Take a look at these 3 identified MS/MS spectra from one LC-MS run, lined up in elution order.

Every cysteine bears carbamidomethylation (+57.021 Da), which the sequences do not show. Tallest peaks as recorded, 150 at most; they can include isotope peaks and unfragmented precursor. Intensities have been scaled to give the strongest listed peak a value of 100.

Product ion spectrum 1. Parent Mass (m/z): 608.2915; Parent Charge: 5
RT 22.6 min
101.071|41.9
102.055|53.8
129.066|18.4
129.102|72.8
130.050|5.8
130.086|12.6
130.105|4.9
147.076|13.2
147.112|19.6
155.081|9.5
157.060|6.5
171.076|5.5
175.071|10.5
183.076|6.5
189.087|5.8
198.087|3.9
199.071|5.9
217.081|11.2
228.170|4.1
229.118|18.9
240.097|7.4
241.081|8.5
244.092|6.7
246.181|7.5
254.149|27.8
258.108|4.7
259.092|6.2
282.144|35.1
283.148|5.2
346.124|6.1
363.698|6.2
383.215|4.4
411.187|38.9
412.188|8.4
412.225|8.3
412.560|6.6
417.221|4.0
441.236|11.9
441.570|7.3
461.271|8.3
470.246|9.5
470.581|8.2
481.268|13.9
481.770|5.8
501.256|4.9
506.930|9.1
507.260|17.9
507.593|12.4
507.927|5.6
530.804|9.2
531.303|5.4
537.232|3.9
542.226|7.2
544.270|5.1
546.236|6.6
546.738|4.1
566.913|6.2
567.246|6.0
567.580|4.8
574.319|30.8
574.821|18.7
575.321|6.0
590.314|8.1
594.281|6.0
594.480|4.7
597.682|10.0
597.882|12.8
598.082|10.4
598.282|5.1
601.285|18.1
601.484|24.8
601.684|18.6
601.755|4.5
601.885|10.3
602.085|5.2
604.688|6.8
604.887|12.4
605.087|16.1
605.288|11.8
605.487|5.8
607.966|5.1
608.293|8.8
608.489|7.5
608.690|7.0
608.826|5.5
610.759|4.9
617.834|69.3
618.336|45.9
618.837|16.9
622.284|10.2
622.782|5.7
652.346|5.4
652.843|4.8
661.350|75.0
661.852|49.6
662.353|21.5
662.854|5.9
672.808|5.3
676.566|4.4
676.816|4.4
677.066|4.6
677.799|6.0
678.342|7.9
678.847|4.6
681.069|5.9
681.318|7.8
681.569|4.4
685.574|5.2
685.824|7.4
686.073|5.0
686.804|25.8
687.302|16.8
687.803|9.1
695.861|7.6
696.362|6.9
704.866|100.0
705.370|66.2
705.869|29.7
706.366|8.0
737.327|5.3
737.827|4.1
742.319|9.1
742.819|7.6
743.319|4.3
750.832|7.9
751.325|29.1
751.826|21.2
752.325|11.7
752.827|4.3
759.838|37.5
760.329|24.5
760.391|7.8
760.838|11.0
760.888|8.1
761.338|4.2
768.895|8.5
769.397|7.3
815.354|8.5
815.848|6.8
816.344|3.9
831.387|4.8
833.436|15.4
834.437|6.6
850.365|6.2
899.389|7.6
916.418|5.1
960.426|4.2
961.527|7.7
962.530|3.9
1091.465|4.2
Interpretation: [-17.0265]-QAVEMKNDKSEEEQSSSSVKKDETNVK [99%]
Fragment annotation:
- 147.112: y1+
- 246.181: y2+
- 461.271: y4+
- 590.314: y5+
- 833.436: y7+
- 417.221: y7++
- 961.527: y8+
- 481.268: y8++
- 530.804: y9++
- 574.319: y10++
- 383.215: y10+++
- 617.834: y11++
- 412.225: y11+++
- 661.350: y12++
- 441.236: y12+++
- 704.866: y13++
- 470.246: y13+++
- 768.895: y14++
- 183.076: b2+
- 282.144: b3+
- 411.187: b4+
- 542.226: b5+
- 899.389: b8+
- 622.284: b11++
- 686.804: b12++
- 751.325: b13++
- 815.354: b14++
- 129.102: y1-H2O+
- 130.086: y1-NH3+
- 228.170: y2-H2O+
- 652.346: y12-H2O++
- 695.861: y13-H2O++
- 677.799: b12-H2O++
- 742.319: b13-H2O++
- 850.365: b15-NH3++
- 155.081: a2+
- 254.149: a3+
- 604.688: precursor-H2O^5
- 604.887: precursor-NH3^5
- 608.293: precursor^5
- 147.076: internal SS-CO
- 157.060: internal SS-H2O
- 175.071: internal SS
- 189.087: internal SE-CO
- 199.071: internal SE-H2O
- 217.081: internal SE
- 229.118: internal VE
- 240.097: internal EQ-H2O
- 241.081: internal EE-H2O
- 258.108: internal EQ
- 259.092: internal EE
- 346.124: internal SEE
- 101.071: imm. Q
- 102.055: imm. E
- 130.105: y1-H2O+ iso1
- 283.148: b3+ iso1
- 412.188: b4+ iso1
- 412.560: y11+++ iso1
- 441.570: y12+++ iso1
- 470.581: y13+++ iso1
- 481.770: y8++ iso1
- 531.303: y9++ iso1
- 574.821: y10++ iso1
- 575.321: y10++ iso2
- 605.087: precursor-NH3^5 iso1
- 605.288: precursor-NH3^5 iso2
- 605.487: precursor-NH3^5 iso3
- 608.489: precursor^5 iso1
- 608.690: precursor^5 iso2
- 618.336: y11++ iso1
- 618.837: y11++ iso2
- 622.782: b11++ iso1
- 652.843: y12-H2O++ iso1
- 661.852: y12++ iso1
- 662.353: y12++ iso2
- 662.854: y12++ iso3
- 687.302: b12++ iso1
- 687.803: b12++ iso2
- 696.362: y13-H2O++ iso1
- 705.370: y13++ iso1
- 705.869: y13++ iso2
- 706.366: y13++ iso3
- 742.819: b13-H2O++ iso1
- 743.319: b13-H2O++ iso2
- 751.826: b13++ iso1
- 752.325: b13++ iso2
- 752.827: b13++ iso3
- 769.397: y14++ iso1
- 834.437: y7+ iso1
- 962.530: y8+ iso1

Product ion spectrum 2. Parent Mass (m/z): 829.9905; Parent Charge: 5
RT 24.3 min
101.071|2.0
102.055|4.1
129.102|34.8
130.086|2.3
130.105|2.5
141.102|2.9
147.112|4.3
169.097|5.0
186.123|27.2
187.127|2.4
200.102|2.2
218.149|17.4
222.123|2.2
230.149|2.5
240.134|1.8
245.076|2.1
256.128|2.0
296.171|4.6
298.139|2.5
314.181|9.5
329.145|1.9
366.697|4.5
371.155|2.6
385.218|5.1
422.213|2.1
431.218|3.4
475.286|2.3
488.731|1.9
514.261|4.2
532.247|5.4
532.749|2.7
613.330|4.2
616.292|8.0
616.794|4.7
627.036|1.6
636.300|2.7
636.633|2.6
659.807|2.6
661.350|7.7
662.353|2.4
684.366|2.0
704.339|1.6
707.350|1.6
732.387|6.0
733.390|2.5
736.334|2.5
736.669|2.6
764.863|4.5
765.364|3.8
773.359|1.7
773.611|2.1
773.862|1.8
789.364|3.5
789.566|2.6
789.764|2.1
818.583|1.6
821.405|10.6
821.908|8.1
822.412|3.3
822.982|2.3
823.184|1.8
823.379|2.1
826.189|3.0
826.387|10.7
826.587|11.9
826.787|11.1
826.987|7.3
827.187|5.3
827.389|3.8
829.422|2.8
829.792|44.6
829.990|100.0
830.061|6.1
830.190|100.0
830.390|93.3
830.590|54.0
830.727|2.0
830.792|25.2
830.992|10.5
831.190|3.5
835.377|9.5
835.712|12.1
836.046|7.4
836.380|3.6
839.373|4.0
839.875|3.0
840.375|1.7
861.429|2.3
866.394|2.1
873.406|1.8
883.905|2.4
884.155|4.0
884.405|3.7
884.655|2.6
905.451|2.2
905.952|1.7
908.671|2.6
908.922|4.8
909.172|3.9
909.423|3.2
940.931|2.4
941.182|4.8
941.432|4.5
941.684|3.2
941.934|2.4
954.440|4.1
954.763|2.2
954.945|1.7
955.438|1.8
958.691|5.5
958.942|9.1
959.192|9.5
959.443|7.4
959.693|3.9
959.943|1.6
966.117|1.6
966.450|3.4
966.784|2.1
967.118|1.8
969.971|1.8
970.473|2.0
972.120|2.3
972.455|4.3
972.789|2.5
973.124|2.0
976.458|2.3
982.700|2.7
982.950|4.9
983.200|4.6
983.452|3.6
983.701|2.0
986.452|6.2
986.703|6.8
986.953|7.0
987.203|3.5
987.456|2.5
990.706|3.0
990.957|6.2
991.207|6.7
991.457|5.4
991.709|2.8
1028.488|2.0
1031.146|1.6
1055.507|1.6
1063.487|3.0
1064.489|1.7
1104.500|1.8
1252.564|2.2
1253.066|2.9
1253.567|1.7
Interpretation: GKQAEVANQETKEDLPAENGETKTEESPASDEAGEKEAK as its M+1 isotope [90%]
Fragment annotation:
- 147.112: y1+
- 218.149: y2+
- 475.286: y4+
- 661.350: y6+
- 732.387: y7+
- 366.697: y7++
- 861.429: y8+
- 431.218: y8++
- 976.458: y9+
- 488.731: y9++
- 1063.487: y10+
- 532.247: y10++
- 616.292: y12++
- 659.807: y13++
- 839.373: y16++
- 636.300: y18+++
- 736.334: y21+++
- 1252.564: y24++
- 835.377: y24+++
- 186.123: b2+
- 314.181: b3+
- 385.218: b4+
- 514.261: b5+
- 613.330: b6+
- 684.366: b7+
- 1055.507: b10+
- 707.350: b13++
- 764.863: b14++
- 821.405: b15++
- 905.451: b17++
- 969.971: b18++
- 972.120: b27+++
- 129.102: y1-H2O+
- 130.086: y1-NH3+
- 422.213: y8-H2O++
- 169.097: b2-NH3+
- 296.171: b3-H2O+
- 826.189: precursor-H2O^5
- 826.387: precursor-NH3^5
- 829.792: precursor^5
- 200.102: internal QA
- 230.149: internal TK
- 245.076: internal ED
- 256.128: internal SPA
- 298.139: internal PAE
- 329.145: internal QAE
- 371.155: internal PASD
- 101.071: imm. Q
- 102.055: imm. E
- 130.105: y1-H2O+ iso1
- 187.127: b2+ iso1
- 532.749: y10++ iso1
- 616.794: y12++ iso1
- 636.633: y18+++ iso1
- 662.353: y6+ iso1
- 733.390: y7+ iso1
- 736.669: y21+++ iso1
- 765.364: b14++ iso1
- 821.908: b15++ iso1
- 822.412: b15++ iso2
- 826.587: precursor-NH3^5 iso1
- 826.787: precursor-NH3^5 iso2
- 826.987: precursor-NH3^5 iso3
- 829.990: precursor^5 iso1
- 830.190: precursor^5 iso2
- 830.390: precursor^5 iso3
- 835.712: y24+++ iso1
- 836.046: y24+++ iso2
- 836.380: y24+++ iso3
- 839.875: y16++ iso1
- 840.375: y16++ iso2
- 905.952: b17++ iso1
- 970.473: b18++ iso1
- 972.455: b27+++ iso1
- 972.789: b27+++ iso2
- 973.124: b27+++ iso3
- 1064.489: y10+ iso1
- 1253.066: y24++ iso1
- 1253.567: y24++ iso2

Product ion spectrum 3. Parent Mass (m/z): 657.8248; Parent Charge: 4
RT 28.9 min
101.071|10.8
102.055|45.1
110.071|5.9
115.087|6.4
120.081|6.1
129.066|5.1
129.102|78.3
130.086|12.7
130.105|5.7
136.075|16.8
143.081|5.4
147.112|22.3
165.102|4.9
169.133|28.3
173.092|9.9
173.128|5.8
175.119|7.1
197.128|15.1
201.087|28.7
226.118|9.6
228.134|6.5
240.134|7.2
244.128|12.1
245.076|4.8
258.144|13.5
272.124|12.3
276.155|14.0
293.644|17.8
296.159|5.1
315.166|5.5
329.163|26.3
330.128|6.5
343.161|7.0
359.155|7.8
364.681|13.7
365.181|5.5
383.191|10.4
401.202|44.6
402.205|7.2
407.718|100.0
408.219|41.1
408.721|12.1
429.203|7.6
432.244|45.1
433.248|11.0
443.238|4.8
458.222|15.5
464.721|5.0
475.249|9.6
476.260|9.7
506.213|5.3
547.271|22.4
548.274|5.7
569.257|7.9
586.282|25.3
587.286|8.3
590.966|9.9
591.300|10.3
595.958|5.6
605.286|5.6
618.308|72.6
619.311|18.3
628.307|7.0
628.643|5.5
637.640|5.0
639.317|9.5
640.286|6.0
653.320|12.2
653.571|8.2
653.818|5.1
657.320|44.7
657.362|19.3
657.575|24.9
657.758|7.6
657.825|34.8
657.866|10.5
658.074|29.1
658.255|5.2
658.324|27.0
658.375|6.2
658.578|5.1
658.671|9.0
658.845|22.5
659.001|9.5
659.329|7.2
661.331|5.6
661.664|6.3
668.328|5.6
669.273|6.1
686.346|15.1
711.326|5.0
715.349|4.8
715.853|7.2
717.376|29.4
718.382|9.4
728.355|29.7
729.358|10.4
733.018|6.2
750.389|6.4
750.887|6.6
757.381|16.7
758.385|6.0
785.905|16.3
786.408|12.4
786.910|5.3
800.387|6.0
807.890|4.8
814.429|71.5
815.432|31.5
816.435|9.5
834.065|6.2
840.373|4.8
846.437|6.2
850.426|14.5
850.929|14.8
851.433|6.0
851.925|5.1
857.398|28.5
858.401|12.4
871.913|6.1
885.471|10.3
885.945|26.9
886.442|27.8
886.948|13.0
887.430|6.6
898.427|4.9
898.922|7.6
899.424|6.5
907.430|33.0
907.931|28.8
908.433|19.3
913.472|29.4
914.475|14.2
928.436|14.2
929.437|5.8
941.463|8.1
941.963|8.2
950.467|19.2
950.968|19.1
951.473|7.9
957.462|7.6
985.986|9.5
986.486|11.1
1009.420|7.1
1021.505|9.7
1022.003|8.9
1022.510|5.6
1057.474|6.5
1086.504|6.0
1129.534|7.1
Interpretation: KDDVQAAEAEANKKDEAPVADGVEK as its M+1 isotope [90%]
Fragment annotation:
- 147.112: y1+
- 276.155: y2+
- 432.244: y4+
- 547.271: y5+
- 618.308: y6+
- 717.376: y7+
- 814.429: y8+
- 407.718: y8++
- 885.471: y9+
- 443.238: y9++
- 1129.534: y11+
- 750.389: y14++
- 785.905: y15++
- 850.426: y16++
- 885.945: y17++
- 590.966: y17+++
- 950.467: y18++
- 985.986: y19++
- 1021.505: y20++
- 244.128: b2+
- 359.155: b3+
- 458.222: b4+
- 586.282: b5+
- 293.644: b5++
- 329.163: b6++
- 728.355: b7+
- 364.681: b7++
- 857.398: b8+
- 429.203: b8++
- 928.436: b9+
- 464.721: b9++
- 1057.474: b10+
- 871.913: b16++
- 907.430: b17++
- 605.286: b17+++
- 637.640: b18+++
- 129.102: y1-H2O+
- 130.086: y1-NH3+
- 258.144: y2-H2O+
- 941.463: y18-H2O++
- 226.118: b2-H2O+
- 569.257: b5-NH3+
- 640.286: b6-NH3+
- 711.326: b7-NH3+
- 840.373: b8-NH3+
- 898.427: b17-H2O++
- 898.922: b17-NH3++
- 653.320: precursor-NH3++++
- 657.575: precursor++++
- 115.087: internal AA-CO
- 143.081: internal AA
- 169.133: internal PV-CO
- 173.092: internal AE-CO
- 197.128: internal PV
- 201.087: internal AE
- 228.134: internal VQ
- 245.076: internal DE
- 272.124: internal AAE
- 330.128: internal DDV
- 343.161: internal DVQ
- 383.191: internal PVAD
- 101.071: imm. Q
- 102.055: imm. E
- 130.105: y1-H2O+ iso1
- 365.181: b7++ iso1
- 408.219: y8++ iso1
- 408.721: y8++ iso2
- 433.248: y4+ iso1
- 548.274: y5+ iso1
- 587.286: b5+ iso1
- 591.300: y17+++ iso1
- 619.311: y6+ iso1
- 653.571: precursor-NH3++++ iso1
- 653.818: precursor-NH3++++ iso2
- 657.825: precursor++++ iso1
- 658.074: precursor++++ iso2
- 658.324: precursor++++ iso3
- 718.382: y7+ iso1
- 729.358: b7+ iso1
- 750.887: y14++ iso1
- 786.408: y15++ iso1
- 786.910: y15++ iso2
- 815.432: y8+ iso1
- 816.435: y8+ iso2
- 850.929: y16++ iso1
- 851.433: y16++ iso2
- 858.401: b8+ iso1
- 886.442: y17++ iso1
- 886.948: y17++ iso2
- 899.424: b17-NH3++ iso1
- 907.931: b17++ iso1
- 908.433: b17++ iso2
- 929.437: b9+ iso1
- 941.963: y18-H2O++ iso1
- 950.968: y18++ iso1
- 951.473: y18++ iso2
- 986.486: y19++ iso1
- 1022.003: y20++ iso1
- 1022.510: y20++ iso2

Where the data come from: Sample origin: Homo sapiens. Conditions of this sample: method: strong cation exchange fractionation; extract: strong cation exchange peptide fraction; fraction: SCX fraction 4. Digestion enzyme: trypsin. Dissociation method: HCD.